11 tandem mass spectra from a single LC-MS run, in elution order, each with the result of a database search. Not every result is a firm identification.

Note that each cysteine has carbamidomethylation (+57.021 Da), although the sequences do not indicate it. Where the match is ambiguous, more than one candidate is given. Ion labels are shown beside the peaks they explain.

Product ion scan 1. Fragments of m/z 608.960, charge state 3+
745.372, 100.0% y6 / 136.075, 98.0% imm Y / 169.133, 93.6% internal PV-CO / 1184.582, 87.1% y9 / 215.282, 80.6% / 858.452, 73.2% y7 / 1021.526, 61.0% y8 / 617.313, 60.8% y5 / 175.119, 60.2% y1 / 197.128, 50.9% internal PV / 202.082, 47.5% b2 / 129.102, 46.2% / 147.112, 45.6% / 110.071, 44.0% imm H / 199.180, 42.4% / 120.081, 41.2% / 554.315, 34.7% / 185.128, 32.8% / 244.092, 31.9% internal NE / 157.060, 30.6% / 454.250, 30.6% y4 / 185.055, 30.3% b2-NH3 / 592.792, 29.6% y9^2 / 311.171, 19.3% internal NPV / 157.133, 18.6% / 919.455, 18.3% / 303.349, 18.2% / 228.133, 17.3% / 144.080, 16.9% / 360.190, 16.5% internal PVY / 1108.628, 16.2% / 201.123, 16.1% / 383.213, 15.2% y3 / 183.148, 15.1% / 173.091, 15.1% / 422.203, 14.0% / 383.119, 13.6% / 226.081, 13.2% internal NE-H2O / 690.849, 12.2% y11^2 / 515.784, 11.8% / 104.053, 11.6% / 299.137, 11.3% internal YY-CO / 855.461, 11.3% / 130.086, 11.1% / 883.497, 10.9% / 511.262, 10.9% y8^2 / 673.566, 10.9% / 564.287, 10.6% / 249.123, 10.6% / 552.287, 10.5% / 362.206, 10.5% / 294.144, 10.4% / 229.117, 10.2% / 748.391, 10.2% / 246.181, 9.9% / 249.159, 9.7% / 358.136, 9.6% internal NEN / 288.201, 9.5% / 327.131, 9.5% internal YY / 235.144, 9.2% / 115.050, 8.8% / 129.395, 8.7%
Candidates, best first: {"SNENPVYYIQYAHAR": "confident, 99%"}
Cleavages seen: 10 of 14; Neutral mass: 1823.858 Da; Residues whose order the peaks leave open: S1-N2, E3-N4, P5-V6, H13-A14

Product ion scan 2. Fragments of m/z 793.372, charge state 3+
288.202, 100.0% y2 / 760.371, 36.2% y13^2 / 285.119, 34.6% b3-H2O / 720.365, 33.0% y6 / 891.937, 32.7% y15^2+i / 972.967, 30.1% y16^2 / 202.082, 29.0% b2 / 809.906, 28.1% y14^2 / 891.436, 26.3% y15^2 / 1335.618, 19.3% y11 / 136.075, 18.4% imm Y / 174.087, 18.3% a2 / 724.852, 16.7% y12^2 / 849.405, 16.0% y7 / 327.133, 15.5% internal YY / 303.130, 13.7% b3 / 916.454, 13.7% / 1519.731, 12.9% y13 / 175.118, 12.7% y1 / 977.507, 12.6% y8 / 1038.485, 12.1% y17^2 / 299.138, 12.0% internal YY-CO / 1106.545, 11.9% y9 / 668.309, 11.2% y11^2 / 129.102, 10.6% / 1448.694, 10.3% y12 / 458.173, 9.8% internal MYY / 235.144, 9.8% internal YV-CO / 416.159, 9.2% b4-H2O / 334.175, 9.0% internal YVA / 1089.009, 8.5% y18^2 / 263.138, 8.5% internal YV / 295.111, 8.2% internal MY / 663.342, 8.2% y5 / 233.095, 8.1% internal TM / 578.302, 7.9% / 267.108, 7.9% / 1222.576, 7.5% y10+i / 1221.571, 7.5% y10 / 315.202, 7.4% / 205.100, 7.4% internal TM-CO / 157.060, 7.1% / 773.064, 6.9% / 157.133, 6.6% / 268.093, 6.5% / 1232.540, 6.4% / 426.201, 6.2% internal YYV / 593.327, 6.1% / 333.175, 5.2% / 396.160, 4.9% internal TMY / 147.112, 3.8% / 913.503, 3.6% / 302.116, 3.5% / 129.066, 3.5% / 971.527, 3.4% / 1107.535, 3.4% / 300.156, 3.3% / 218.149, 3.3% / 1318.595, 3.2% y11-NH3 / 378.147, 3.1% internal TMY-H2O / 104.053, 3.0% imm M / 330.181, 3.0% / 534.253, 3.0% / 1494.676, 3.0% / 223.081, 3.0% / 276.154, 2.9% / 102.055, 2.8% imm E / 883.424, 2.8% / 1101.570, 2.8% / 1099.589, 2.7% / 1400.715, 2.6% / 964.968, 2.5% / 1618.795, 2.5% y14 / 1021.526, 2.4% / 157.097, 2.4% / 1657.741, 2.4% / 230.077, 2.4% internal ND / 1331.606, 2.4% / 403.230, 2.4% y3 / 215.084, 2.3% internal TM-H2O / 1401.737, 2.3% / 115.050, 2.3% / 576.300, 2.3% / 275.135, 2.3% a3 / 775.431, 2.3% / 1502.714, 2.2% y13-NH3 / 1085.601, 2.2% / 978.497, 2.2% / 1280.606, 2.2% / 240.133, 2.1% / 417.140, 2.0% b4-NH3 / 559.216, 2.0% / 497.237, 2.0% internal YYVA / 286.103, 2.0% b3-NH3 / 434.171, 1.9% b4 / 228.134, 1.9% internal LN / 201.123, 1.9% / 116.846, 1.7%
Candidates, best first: {"NSTMYYVALNDEKEGPYDIR": "confident, 99%"}
Cleavages seen: 17 of 19; Neutral mass: 2377.094 Da; Residues whose order the peaks leave open: N1-S2, P16-Y17

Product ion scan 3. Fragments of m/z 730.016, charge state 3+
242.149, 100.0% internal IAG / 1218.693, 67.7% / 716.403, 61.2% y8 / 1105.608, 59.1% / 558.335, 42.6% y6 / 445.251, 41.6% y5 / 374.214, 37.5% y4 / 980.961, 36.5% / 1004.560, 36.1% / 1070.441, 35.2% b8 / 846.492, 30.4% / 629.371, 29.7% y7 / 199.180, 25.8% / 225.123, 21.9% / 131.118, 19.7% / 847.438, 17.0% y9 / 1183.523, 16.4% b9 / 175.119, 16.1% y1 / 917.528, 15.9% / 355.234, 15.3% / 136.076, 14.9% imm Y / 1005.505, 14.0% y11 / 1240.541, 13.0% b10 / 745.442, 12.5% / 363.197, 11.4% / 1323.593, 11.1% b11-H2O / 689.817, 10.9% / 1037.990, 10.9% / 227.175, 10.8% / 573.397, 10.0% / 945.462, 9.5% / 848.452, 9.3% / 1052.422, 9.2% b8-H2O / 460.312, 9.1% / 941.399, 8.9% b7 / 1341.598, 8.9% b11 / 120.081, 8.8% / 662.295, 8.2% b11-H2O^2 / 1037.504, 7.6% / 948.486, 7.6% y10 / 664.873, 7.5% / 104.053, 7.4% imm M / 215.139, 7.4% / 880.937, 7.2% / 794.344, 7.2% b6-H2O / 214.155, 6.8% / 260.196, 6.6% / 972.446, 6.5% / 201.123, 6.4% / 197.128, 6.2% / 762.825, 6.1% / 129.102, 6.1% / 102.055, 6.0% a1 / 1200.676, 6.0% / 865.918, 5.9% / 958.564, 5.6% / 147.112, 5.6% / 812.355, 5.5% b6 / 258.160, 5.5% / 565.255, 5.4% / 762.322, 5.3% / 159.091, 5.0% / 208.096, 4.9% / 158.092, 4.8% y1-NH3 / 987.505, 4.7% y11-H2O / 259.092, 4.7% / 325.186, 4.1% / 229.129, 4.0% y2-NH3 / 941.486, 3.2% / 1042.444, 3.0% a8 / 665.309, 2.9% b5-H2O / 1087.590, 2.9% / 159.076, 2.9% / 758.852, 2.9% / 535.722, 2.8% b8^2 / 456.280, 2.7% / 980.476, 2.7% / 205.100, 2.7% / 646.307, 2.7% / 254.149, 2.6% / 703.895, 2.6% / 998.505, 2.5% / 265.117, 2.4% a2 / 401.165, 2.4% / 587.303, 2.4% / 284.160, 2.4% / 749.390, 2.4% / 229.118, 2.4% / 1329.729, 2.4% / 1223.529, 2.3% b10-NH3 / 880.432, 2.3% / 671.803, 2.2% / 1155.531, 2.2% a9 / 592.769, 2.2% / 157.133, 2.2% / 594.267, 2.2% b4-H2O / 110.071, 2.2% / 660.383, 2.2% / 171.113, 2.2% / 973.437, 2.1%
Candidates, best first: {"EYYRAEEELGTMSAIAGAAR": "confident, 99%"}
Cleavages seen: 12 of 19; Neutral mass: 2187.026 Da; Residues whose order the peaks leave open: E1-E6, G17-A19

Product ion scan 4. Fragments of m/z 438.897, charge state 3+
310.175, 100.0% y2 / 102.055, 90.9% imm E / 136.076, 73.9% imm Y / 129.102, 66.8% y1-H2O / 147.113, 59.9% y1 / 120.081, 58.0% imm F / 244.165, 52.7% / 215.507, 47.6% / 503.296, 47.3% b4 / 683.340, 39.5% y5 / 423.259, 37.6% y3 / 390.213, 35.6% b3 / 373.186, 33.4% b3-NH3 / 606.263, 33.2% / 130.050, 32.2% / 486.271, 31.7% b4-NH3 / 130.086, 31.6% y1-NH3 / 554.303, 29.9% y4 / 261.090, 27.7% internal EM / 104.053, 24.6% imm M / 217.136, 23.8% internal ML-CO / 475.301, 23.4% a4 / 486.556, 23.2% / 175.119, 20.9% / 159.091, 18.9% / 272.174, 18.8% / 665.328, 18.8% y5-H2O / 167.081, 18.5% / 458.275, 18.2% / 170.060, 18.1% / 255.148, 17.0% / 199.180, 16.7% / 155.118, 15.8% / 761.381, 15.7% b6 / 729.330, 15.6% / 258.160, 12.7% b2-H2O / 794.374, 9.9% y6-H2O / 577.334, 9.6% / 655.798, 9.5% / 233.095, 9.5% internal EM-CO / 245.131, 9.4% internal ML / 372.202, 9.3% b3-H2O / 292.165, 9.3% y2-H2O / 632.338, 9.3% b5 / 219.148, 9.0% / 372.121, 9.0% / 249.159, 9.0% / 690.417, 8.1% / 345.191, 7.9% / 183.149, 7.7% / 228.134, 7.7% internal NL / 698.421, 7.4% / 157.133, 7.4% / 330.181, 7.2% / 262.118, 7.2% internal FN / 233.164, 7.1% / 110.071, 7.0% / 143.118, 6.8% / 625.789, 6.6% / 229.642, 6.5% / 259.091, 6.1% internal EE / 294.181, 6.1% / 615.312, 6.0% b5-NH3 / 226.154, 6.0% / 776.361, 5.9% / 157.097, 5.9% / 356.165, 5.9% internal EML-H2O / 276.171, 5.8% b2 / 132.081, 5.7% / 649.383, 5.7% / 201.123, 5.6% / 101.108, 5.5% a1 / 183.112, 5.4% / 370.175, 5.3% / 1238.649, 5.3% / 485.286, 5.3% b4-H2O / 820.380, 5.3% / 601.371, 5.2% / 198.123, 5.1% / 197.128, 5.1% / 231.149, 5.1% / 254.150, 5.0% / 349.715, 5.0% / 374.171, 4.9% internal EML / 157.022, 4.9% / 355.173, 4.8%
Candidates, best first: {"KFNLEEMLYK": "confident, 99%"}
Cleavages seen: 8 of 9; Neutral mass: 1313.669 Da; Residues whose order the peaks leave open: K1-F2

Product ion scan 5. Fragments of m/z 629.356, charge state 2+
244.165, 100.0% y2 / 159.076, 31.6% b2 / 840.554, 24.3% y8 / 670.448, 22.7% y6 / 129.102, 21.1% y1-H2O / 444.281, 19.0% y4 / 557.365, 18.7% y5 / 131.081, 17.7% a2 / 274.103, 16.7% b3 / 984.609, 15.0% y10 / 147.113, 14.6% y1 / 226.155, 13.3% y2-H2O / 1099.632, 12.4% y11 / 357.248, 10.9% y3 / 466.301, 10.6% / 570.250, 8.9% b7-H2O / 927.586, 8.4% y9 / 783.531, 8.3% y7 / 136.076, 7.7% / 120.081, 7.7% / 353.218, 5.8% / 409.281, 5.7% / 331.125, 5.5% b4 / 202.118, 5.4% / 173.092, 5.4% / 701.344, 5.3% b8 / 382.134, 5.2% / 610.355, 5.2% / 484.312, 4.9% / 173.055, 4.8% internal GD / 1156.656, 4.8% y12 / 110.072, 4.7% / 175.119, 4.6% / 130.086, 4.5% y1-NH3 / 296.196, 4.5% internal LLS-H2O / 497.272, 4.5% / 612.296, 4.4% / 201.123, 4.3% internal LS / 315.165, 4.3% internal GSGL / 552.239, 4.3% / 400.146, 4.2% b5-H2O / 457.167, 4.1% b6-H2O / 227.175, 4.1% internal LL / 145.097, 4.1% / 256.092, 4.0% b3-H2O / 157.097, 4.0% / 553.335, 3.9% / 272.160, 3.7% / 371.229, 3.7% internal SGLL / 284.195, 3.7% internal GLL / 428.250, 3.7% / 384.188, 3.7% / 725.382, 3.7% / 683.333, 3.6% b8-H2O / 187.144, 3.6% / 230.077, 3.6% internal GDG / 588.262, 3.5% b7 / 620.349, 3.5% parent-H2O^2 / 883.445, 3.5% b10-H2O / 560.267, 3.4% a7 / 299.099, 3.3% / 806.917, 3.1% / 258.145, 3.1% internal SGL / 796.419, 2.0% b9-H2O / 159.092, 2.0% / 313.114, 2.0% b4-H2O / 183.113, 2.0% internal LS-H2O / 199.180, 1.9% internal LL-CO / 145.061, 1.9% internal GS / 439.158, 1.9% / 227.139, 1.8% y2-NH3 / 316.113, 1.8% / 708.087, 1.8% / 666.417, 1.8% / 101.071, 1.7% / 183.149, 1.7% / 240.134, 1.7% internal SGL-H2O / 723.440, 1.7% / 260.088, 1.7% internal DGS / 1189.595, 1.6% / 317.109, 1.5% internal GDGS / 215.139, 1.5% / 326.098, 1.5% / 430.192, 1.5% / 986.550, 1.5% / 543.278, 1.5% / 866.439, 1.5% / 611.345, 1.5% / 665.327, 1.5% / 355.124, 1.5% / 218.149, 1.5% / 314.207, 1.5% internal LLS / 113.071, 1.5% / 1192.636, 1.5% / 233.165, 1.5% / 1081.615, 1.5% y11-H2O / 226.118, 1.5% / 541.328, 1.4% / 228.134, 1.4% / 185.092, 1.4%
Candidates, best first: {"TGDGSGLLLSIPK": "confident, 99%"}
Cleavages seen: 12 of 12; Neutral mass: 1256.697 Da; Residues whose order the peaks leave open: none

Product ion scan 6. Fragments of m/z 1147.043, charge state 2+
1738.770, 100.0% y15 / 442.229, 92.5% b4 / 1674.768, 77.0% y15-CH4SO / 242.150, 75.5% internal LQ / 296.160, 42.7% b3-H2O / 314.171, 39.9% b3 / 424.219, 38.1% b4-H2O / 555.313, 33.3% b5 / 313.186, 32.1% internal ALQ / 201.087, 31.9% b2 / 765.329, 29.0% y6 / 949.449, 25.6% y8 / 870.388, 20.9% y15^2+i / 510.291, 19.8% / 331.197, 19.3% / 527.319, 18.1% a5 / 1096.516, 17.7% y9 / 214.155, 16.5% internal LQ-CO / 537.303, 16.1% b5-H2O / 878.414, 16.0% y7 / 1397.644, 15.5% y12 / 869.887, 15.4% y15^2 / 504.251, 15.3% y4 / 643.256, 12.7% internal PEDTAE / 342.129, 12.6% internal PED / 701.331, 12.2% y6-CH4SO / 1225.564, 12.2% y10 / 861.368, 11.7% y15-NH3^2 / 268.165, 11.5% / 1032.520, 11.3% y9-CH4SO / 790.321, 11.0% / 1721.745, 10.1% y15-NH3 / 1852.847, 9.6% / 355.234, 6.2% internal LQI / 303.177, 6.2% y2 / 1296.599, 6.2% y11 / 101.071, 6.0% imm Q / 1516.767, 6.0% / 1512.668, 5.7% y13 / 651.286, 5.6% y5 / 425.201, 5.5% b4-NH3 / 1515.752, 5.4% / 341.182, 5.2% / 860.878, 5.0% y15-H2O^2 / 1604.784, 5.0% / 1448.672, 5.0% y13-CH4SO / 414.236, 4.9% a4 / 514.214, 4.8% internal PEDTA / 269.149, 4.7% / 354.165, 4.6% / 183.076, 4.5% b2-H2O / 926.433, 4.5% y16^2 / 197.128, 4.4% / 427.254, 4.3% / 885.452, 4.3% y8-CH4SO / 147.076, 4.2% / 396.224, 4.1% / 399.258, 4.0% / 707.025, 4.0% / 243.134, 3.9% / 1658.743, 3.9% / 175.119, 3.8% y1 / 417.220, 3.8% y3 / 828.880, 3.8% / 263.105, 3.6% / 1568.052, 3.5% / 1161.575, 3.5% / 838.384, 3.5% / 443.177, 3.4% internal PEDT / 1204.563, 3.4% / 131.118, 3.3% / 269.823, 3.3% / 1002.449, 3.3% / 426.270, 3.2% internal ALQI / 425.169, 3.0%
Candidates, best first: {"EALQIPEDTAEFAINM(+15.99)SNQR": "confident, 99%"}
Cleavages seen: 17 of 19; Neutral mass: 2292.071 Da; Residues whose order the peaks leave open: E1-A2, P6-E7

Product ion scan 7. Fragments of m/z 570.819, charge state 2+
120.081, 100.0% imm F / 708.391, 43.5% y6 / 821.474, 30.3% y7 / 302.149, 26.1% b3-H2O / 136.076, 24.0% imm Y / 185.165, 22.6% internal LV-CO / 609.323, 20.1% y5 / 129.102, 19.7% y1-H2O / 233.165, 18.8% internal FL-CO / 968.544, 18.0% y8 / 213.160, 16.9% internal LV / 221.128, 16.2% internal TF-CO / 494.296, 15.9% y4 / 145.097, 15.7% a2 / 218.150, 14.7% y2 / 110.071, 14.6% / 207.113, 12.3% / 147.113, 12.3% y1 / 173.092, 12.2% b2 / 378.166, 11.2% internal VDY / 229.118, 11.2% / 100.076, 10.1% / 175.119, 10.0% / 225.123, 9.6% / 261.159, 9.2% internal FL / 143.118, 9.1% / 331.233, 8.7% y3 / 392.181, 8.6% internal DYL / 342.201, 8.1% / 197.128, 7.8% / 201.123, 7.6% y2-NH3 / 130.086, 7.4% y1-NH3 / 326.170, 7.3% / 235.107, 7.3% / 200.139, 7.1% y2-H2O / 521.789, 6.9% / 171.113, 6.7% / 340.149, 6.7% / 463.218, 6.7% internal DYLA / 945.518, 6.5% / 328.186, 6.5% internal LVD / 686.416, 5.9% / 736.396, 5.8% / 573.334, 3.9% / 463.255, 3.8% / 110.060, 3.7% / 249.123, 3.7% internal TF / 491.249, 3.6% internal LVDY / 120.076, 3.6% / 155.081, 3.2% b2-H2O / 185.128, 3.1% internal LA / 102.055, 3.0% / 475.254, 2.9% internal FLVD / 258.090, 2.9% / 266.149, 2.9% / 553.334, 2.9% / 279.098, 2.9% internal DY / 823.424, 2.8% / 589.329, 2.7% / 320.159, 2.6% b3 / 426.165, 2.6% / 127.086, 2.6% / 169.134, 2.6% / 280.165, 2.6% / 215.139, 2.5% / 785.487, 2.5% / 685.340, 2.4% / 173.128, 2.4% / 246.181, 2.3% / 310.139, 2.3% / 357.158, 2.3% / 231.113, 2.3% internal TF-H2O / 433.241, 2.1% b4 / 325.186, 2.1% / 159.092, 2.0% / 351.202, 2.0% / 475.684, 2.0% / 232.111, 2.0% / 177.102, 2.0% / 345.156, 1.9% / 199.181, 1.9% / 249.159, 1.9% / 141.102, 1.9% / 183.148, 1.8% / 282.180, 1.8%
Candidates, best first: {"ATFLVDYLAK": "confident, 99%"}
Cleavages seen: 8 of 9; Neutral mass: 1139.623 Da; Residues whose order the peaks leave open: A1-T2

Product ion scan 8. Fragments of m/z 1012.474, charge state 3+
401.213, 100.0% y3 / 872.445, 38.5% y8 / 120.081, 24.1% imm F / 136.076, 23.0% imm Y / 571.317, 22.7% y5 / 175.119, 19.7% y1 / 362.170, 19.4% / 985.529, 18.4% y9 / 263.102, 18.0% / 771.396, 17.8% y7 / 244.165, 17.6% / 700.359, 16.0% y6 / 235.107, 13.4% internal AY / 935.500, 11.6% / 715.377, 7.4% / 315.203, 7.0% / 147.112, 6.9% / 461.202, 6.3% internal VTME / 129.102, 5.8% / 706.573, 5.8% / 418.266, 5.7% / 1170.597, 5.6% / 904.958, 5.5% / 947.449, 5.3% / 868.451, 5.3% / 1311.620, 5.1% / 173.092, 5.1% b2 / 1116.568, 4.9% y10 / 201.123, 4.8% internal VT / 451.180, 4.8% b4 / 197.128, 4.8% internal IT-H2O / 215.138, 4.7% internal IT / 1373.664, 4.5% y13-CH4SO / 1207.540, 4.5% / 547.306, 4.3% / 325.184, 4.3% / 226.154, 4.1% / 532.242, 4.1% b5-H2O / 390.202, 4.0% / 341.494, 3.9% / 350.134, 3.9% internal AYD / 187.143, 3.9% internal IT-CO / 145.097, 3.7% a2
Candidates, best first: {"TAYDVTMEALEIGGFSSM(+15.99)MITAEGIPER": "possible, 50%", "TAYDVTM(+15.99)EALEIGGFSSMMITAEGIPER": "unlikely, 35%"}
The fragments leave the site open.
Neutral mass: 3034.400 Da

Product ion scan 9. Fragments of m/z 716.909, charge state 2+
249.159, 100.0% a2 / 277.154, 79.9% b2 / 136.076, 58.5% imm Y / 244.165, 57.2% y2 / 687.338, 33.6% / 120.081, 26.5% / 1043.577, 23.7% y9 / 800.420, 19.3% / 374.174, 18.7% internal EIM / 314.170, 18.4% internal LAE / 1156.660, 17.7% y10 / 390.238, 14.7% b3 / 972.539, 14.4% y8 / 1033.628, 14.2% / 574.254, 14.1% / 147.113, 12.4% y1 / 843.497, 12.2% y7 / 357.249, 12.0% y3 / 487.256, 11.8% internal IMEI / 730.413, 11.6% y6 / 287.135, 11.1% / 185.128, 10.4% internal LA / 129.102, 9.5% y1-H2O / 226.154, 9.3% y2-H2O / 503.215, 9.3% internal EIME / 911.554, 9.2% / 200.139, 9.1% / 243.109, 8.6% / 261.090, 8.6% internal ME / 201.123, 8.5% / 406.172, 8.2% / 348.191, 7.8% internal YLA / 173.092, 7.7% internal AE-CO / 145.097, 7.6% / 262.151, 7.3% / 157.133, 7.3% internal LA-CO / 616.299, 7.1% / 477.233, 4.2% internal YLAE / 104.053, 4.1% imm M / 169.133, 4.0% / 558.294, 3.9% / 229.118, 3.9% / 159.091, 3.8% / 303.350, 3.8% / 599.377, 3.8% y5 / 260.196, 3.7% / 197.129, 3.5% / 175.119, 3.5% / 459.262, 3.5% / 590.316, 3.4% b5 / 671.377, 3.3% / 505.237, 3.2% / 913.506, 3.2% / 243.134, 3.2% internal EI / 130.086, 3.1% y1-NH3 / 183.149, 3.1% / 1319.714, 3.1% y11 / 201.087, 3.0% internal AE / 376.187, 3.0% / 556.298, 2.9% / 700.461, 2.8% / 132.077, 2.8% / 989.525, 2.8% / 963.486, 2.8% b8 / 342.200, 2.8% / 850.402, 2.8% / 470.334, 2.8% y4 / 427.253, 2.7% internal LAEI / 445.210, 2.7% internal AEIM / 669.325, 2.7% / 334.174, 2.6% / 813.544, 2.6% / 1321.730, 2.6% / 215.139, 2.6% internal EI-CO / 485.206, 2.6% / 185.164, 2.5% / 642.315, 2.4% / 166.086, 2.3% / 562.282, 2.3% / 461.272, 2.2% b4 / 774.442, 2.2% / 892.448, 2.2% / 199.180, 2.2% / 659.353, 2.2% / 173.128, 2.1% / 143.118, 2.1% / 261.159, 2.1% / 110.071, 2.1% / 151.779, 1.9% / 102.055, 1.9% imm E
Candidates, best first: {"IYLAEIMEIIPK": "confident, 99%"}
Cleavages seen: 11 of 11; Neutral mass: 1431.803 Da; Residues whose order the peaks leave open: none

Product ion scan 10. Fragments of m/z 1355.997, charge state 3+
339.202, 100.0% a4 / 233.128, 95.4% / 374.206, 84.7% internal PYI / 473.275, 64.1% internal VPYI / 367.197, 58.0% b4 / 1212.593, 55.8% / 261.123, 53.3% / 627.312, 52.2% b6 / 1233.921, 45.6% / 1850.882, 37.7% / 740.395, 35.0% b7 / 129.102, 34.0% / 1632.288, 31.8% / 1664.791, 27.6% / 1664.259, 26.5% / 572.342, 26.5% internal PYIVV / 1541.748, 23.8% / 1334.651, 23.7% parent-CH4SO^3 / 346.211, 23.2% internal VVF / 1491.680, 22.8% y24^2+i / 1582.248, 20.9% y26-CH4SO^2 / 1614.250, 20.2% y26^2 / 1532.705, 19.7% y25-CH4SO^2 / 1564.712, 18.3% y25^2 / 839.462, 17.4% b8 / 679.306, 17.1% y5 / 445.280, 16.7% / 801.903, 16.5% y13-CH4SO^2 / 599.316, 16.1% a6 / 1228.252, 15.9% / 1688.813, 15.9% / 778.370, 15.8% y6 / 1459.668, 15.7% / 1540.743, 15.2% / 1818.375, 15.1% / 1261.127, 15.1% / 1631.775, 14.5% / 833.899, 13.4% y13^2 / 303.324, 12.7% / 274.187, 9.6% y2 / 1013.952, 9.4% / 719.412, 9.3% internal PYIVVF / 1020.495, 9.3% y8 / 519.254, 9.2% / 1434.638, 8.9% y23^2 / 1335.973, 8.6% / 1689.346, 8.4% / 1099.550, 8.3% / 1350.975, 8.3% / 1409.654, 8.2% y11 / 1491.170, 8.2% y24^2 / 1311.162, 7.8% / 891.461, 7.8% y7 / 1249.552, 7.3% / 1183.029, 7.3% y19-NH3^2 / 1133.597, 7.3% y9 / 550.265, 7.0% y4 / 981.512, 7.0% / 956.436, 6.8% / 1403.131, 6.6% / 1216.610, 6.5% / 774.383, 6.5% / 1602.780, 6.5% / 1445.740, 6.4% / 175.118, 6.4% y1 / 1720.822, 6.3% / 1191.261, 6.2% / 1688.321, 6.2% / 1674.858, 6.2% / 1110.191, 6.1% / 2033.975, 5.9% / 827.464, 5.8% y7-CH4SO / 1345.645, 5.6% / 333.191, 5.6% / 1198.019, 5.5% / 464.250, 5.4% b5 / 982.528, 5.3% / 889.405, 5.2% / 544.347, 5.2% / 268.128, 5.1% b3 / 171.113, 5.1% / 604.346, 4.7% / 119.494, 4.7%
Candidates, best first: {"(-17.03)-QVGVPYIVVFLNKEDQLDDEDKEEM(+15.99)LELVEM(+15.99)EVR": "probable, 90%"}
Cleavages seen: 19 of 33; Neutral mass: 4064.969 Da; Residues whose order the peaks leave open: Q1-G3, N12-D21, K22-E23, E24-M25, M31-E32

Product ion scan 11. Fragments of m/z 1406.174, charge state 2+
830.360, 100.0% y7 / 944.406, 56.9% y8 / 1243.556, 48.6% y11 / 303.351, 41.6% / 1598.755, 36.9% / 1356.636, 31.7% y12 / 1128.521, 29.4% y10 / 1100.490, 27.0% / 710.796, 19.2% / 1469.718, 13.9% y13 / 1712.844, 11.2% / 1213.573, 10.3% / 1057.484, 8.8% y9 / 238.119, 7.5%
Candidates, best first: {"VGPTMEEDELIQLIDALNPENEEGR": "probable, 90%"}
Cleavages seen: 7 of 24; Neutral mass: 2810.333 Da; Residues whose order the peaks leave open: V1-Q12, P19-R25

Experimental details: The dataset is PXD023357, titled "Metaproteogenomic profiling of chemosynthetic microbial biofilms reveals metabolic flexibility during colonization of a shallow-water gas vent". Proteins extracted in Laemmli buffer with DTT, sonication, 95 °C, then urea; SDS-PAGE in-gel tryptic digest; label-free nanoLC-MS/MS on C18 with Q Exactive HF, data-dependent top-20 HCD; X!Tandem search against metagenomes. The sample: organism: microbial mat metagenome (Epsilon- and Gammaproteobacteria); material: filamentous microbial biofilm; setting: shallow-water marine gas vent, about 3 m depth; extract: total protein, Laemmli buffer and urea, in-gel trypsin digest; method: label-free nanoLC-MS/MS, C18, Q Exactive HF, data-dependent acquisition. The digesting enzyme was trypsin.